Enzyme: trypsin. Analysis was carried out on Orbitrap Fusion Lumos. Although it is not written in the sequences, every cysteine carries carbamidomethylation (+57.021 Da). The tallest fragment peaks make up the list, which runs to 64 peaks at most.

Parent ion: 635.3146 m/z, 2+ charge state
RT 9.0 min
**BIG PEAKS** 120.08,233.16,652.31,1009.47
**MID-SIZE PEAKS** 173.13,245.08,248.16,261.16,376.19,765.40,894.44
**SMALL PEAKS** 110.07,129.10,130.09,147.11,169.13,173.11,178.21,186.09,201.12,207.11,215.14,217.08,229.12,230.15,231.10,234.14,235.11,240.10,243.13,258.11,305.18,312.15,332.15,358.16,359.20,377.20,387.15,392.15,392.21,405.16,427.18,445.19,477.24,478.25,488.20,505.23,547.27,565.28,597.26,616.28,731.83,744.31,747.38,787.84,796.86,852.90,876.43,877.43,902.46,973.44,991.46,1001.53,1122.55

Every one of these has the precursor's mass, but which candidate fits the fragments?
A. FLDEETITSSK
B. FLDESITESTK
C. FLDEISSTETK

The peptide is FLDEISSTETK (C). Matched b and y ions by option: 9 for A, 10 for B and 13 for C.

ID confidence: 0.99
Peaks accounted for: 147.11: y1, 248.16: y2, 377.20: y3, 478.25: y4, 565.28: y5, 652.31: y6, 765.40: y7, 894.44: y8, 1009.47: y9, 1122.55: y10, 261.16: b2, 376.19: b3, 505.23: b4, 129.10: y1-18, 130.09: y1-17, 230.15: y2-18, 547.27: y5-18, 747.38: y7-18, 876.43: y8-18, 991.46: y9-18, 233.16: a2, 477.24: a4, 173.13: internal IS-28, 201.12: internal IS, 215.14: internal EI-28, 217.08: internal DE-28, 229.12: internal LD, 231.10: internal TE, 243.13: internal EI, 245.08: internal DE, 332.15: internal TET, 358.16: internal LDE, 405.16: internal SSTE, 445.19: internal DEIS, 120.08: immonium F